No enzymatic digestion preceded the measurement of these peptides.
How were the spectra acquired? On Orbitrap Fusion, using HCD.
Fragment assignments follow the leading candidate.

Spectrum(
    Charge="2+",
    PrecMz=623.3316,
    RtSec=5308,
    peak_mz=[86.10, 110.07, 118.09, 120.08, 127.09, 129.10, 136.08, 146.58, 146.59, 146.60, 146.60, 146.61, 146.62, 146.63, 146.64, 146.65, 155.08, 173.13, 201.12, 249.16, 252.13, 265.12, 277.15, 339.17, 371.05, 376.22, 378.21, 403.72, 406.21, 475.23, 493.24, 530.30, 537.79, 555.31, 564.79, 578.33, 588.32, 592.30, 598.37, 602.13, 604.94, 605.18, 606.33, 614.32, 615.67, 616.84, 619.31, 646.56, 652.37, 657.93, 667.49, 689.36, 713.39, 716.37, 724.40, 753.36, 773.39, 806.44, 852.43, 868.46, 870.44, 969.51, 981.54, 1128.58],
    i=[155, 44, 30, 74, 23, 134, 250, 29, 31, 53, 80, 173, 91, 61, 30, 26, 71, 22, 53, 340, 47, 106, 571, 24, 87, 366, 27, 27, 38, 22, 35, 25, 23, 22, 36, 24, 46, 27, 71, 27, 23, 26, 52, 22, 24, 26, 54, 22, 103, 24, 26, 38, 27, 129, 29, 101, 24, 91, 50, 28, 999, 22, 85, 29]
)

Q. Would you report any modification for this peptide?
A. Yes (oxidation on M11).

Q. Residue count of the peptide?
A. Peptide length = 12 residues.

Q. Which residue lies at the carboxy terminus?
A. Valine, i.e. V.

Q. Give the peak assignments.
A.
118.09 y1 +V
265.12 y2 +M(+15.99)
378.21 y3 +L
619.31 y6 +PGS
716.37 y7 +P
773.39 y8 +G
870.44 y9 +P
969.51 y10 +V
277.15 b2 +YL
376.22 b3 +V
530.30 b5 +PG
724.40 b7 +PP
868.46 b9 +GS
981.54 b10 +L
1128.58 b11 +M(+15.99)
201.12 y2-64
555.31 y6-64
652.37 y7-64
806.44 y9-64
852.43 y9-18
249.16 a2
614.32 p-18^2
127.09 PG-28 internal
155.08 PG internal
252.13 PGP internal
339.17 PPGS internal
406.21 PGPPG internal
493.24 PGPPGS internal
86.10 imm. L/I
136.08 imm. Y

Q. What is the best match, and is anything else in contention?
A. YLVPGPPGSLM(+15.99)V (0.99)

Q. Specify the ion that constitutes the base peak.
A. m/z 870.44 is assigned as y9, that is, the last 9 residues (PGPPGSLMV), charge 1+.